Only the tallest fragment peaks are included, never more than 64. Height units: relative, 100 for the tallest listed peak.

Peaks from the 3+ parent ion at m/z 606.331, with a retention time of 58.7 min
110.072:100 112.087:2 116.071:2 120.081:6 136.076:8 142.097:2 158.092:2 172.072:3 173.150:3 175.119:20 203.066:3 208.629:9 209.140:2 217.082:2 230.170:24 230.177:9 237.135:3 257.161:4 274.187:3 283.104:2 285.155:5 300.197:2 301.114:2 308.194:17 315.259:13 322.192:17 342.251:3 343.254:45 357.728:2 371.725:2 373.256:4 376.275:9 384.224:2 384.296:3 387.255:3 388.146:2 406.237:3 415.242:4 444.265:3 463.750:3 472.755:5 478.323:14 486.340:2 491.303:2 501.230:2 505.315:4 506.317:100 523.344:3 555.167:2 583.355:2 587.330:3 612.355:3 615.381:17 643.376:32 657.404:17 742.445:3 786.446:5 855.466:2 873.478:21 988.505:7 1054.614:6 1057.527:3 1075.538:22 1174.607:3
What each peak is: 110.072: Imm-H | 112.087: Imm-R-NH3 | 136.076: Imm-Y | 158.092: y1-NH3 | 172.072: int GN | 175.119: y1 | 203.066: int SD | 209.140: int HV-CO | 217.082: int SE | 230.170: tag ion | 237.135: int HV | 257.161: y2-NH3 | 274.187: y2 | 283.104: int EGN-H2O | 285.155: int GNL | 301.114: int EGN | 315.259: a1 | 322.192: b3^2+ | 343.254: b1 | 371.725: b4^2+ | 373.256: y3 | 384.224: int GNLV | 388.146: int SEGN | 406.237: b5-H2O^2+ | 415.242: b5^2+ | 463.750: b6-H2O^2+ | 472.755: b6^2+ | 478.323: a2 | 486.340: y4 | 506.317: b2 | 583.355: y5-NH3 | 615.381: a3 | 643.376: b3 | 657.404: y6 | 742.445: b4 | 786.446: y7 | 855.466: y8-H2O | 873.478: y8 | 988.505: y9 | 1057.527: y10-H2O | 1075.538: y10 | 1174.607: y11
Rank 1: (+229.16)-LYHVSDSEGNLVVR
Est. probability: 99%
Other contenders: -
Calculated monoisotopic mass: 1815.9682 Da
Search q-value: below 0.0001
From protein: Villin-1 (VIL1, P09327)
Measured neutral mass: 1815.971 Da
Order not fixed by the main ion series: G9-N10

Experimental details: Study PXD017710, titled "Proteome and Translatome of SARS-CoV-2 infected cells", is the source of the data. The specimen is from Homo sapiens. Sample conditions: run type: fraction series; material: cells; fraction: 3. Proteins were cut into peptides with trypsin. Acquired on Q Exactive HF with HCD.